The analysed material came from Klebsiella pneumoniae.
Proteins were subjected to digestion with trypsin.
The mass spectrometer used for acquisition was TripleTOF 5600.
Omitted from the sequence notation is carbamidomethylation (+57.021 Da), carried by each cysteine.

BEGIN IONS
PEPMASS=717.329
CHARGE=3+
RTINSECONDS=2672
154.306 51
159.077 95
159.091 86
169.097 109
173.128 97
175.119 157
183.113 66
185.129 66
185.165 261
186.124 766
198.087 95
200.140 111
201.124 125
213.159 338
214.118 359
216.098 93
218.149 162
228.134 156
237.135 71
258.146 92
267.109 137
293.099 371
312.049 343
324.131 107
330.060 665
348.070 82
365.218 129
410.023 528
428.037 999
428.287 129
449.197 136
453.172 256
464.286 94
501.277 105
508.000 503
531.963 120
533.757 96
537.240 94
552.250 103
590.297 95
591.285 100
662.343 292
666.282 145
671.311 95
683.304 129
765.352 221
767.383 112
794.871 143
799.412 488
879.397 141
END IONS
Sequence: NVGEHEVNFQVHS(+79.97)EVFAK
Probability: 99%
Mods: phosphorylation on S13
Chemical formula: C92H137N26O32P
Monoisotopic mass: 2148.9630 Da
Bond coverage: 9 of 17
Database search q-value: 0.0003
Source protein: Large ribosomal subunit protein bL9 (rplI, A6THB4)
Residues: 124-141
Protein's organism: Klebsiella pneumoniae
Order not shown by the fragments: N1-V2, G3-H5, F9-V11, H12-E14, A17-K18
What each peak is:
- 183.113: y3^2
- 186.124: a2
- 200.140: y2-H2O
- 201.124: y2-NH3
- 214.118: b2
- 218.149: y2
- 324.131: GEH internal
- 365.218: y3
- 449.197: y7^2
- 453.172: GEHE internal
- 464.286: y4
- 537.240: b5
- 662.343: y6-H3PO4
- 666.282: b6
- 765.352: b7
- 799.412: y7-H3PO4
- 879.397: b8